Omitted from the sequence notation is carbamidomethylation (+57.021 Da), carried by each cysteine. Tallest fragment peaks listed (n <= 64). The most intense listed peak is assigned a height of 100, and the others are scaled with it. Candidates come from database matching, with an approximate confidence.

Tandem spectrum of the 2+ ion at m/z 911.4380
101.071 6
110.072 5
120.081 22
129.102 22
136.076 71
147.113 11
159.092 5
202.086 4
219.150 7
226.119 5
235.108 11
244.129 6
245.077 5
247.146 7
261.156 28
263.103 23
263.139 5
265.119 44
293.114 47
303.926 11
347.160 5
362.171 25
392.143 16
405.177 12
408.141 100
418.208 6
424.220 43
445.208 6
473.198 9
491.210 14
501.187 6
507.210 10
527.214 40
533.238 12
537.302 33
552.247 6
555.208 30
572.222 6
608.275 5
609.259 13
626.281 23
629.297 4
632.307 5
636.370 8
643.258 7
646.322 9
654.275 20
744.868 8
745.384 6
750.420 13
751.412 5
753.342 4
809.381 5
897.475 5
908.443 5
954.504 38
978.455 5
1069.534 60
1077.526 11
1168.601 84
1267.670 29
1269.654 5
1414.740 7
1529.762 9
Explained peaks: y1 147.113 | y2 261.156 | y3 424.220 | y4 537.302 | y5 636.370 | y6 750.420 | y7 897.475 | y8 954.504 | y9 1069.534 | y10 1168.601 | y11 1267.670 | y12 1414.740 | y13 1529.762 | b2 293.114 | b3 408.141 | b4 555.208 | b5 654.275 | b6 753.342 | y1-H2O 129.102 | y2-NH3 244.129 | a2 265.119 | a4 527.214 | a5 626.281 | internal-FV-CO 219.150 | internal-DF-CO 235.108 | internal-ED 245.077 | internal-FV 247.146 | internal-DF 263.103 | internal-DFV 362.171 | internal-EDF 392.143 | internal-GFNV 418.208 | internal-EDFV 491.210 | imm F 120.081 | imm Y 136.076
Proposed peptide: YEDFVVDGFNVLYNK
Est. probability: 99%
PTMs: none
Elemental formula: C86H120N18O26
Mass error: -0.4 ppm
Share of listed intensity explained: 82%
Source protein: Pyridoxal-dependent decarboxylase domain-containing protein 1 (Pdxdc1, Q99K01)
Organism: Mus musculus
Stretches of unproven order: Y1-E2

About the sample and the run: The sample originates from Mus musculus. Experimental condition: genotype: wild type; health: healthy. The peptides result from digestion with trypsin. Spectra from Q Exactive HF-X, fragmentation method HCD.